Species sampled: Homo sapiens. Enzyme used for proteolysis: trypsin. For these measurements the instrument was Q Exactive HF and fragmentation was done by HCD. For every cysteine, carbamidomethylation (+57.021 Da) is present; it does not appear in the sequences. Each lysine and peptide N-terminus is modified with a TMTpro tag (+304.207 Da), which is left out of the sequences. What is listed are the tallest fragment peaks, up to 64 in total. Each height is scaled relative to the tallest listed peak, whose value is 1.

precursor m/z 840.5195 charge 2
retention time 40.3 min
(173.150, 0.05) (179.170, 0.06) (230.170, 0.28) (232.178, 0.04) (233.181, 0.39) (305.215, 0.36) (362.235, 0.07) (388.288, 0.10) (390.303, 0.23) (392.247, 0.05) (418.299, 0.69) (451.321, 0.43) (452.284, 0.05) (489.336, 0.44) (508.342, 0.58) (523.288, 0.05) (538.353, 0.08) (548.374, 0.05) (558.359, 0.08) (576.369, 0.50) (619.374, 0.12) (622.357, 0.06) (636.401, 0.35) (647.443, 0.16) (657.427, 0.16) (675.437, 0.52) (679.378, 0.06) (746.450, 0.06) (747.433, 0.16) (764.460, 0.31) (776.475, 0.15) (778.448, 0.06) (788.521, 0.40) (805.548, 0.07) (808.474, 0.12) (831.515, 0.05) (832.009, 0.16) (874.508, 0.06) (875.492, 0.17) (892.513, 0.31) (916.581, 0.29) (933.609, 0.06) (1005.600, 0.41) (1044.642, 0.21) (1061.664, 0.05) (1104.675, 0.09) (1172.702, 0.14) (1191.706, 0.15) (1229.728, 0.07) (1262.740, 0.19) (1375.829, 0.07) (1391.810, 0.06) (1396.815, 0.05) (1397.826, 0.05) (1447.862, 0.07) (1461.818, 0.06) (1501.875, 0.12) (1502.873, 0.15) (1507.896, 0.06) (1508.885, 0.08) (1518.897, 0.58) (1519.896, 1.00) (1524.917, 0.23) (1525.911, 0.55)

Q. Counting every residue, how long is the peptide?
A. A total of 10 residues.

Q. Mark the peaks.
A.
  451.321 y1 +K
  508.342 y2 +G
  636.401 y3 +Q
  764.460 y4 +Q
  892.513 y5 +Q
  1005.600 y6 +L
  1104.675 y7 +V
  1191.706 y8 +S
  1262.740 y9 +A
  418.299 b1 +L
  489.336 b2 +A
  576.369 b3 +S
  675.437 b4 +V
  788.521 b5 +L
  916.581 b6 +Q
  1044.642 b7 +Q
  1172.702 b8 +Q
  1229.728 b9 +G
  619.374 y3-NH3
  746.450 y4-H2O
  747.433 y4-NH3
  875.492 y5-NH3
  558.359 b3-H2O
  657.427 b4-H2O
  390.303 a1
  548.374 a3
  647.443 a4
  831.515 p-H2O²⁺
  832.009 p-NH3²⁺
  305.215 whole tag

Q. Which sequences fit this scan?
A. LASVLQQQGK
Reliability: near certain, 99%

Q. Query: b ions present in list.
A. b1, b2, b3, b4, b5, b6, b7, b8 and b9.

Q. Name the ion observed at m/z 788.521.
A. You are looking at b5 at m/z 788.521, which corresponds to the first 5 residues (LASVL), charge 1+.